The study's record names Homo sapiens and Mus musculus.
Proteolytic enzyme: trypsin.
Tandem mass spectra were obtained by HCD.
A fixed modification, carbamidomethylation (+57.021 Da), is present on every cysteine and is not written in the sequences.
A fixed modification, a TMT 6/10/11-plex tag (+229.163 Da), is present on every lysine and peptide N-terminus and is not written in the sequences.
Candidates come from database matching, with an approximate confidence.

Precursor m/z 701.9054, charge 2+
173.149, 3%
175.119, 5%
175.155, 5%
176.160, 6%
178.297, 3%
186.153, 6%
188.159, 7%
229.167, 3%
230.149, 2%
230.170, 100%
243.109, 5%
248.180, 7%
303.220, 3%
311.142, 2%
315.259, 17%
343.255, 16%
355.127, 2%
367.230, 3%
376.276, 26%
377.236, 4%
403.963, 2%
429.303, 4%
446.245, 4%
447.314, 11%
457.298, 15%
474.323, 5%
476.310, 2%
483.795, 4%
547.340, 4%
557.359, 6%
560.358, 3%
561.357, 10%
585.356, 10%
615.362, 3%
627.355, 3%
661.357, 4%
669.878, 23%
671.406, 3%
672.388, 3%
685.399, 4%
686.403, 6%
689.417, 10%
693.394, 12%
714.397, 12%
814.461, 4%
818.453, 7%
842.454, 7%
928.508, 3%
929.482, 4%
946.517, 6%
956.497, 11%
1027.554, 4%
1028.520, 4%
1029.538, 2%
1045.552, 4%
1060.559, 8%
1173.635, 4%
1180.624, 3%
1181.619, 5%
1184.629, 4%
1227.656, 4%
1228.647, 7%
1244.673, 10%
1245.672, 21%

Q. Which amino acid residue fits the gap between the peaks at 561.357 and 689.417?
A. The gap amounts to 128.060; the matching residue is glutamine (Q) at residue mass 128.059.

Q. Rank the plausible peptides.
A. LNQEQNAK
Estimated confidence: 99%

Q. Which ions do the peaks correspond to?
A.
m/z 230.170: tag ion
m/z 376.276: y1
m/z 315.259: a1
m/z 343.255: b1
m/z 457.298: b2
m/z 714.397: b4
m/z 693.394: prec-NH3^2+
m/z 447.314: y2
m/z 956.497: b6
m/z 689.417: y4
m/z 561.357: y3
m/z 585.356: b3
m/z 1060.559: y7
m/z 842.454: b5
m/z 818.453: y5
m/z 686.403: a4
m/z 557.359: a3
m/z 946.517: y6
m/z 929.482: y6-NH3
m/z 814.461: a5
m/z 429.303: a2
m/z 672.388: y4-NH3
m/z 671.406: y4-H2O
m/z 928.508: y6-H2O

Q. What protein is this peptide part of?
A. Apoptosis-stimulating of p53 protein 2 (TP53BP2, Q13625, Homo sapiens), residues 276 to 283; number of other genes with the same peptide: 2.

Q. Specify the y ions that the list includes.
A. y1, y2, y3, y4, y5, y6 and y7.

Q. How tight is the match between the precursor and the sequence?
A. theoretical_mz=701.9064; error=-1.4 ppm.

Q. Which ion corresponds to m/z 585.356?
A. The signal at m/z 585.356 corresponds to b3, namely the first 3 residues (LNQ), charge 1+.